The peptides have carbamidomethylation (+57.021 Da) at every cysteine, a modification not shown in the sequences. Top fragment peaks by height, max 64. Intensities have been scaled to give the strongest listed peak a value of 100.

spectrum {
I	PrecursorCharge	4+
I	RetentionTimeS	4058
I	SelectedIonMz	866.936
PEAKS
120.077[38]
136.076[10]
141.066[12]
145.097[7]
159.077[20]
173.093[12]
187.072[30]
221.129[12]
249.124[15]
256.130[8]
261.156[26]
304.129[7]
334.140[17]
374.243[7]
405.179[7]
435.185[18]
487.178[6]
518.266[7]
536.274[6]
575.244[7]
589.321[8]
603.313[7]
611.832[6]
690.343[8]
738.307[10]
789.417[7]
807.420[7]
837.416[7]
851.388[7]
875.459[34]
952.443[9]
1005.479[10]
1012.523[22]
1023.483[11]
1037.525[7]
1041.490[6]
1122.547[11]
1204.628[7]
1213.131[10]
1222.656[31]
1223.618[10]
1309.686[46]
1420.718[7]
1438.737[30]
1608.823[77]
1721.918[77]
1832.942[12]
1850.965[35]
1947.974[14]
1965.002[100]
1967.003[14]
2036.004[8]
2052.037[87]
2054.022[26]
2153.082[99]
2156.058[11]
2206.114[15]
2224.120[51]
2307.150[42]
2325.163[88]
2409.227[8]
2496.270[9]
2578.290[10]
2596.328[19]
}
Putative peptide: GEFTGTYITAVTATSNEIK[+42.0106]ESPLHGTQNTINK - 85%
Modifications: acetylation on K19
Formula: C150H238N40O54
Calculated monoisotopic mass: 3463.7107 Da
Share of listed intensity explained: 84%
Bond coverage: 20 of 31
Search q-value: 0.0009
Measured neutral mass: 3463.715 Da
Order not fixed by the main ion series: G1-E2, G5-I8, T9-A10, P22-L23, G25-T29, N31-K32
Labelled peaks:
ion	m/z
immonium Y	136.076
internal TA-28	145.097
a2	159.077
internal TA	173.093
b2	187.072
internal FT-28	221.129
internal FT	249.124
y2	261.156
b3	334.140
y3	374.243
b4	435.185
b6-18	575.244
y11-17(2+)	603.313
y11(2+)	611.832
b7-18	738.307
b8-18	851.388
y8	875.459
b9-18	952.443
b19-17(2+)	1005.479
y9	1012.523
b10-18	1023.483
b10	1041.490
b11-18	1122.547
y11	1222.656
y12	1309.686
y13-18	1420.718
y13	1438.737
y14	1608.823
y15	1721.918
y16-18	1832.942
y16	1850.965
y17-17	1947.974
y17	1965.002
y18	2052.037
y19	2153.082
b20	2156.058
y20-18	2206.114
y20	2224.120
y21-18	2307.150
y21	2325.163
y24-18	2578.290
y24	2596.328

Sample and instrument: The study covers Homo sapiens and Mus musculus. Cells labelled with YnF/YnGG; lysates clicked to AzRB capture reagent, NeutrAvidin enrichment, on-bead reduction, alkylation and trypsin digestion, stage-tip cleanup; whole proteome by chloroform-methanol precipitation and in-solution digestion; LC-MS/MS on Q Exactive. Proteins were subjected to digestion with trypsin. Data acquired on Q Exactive.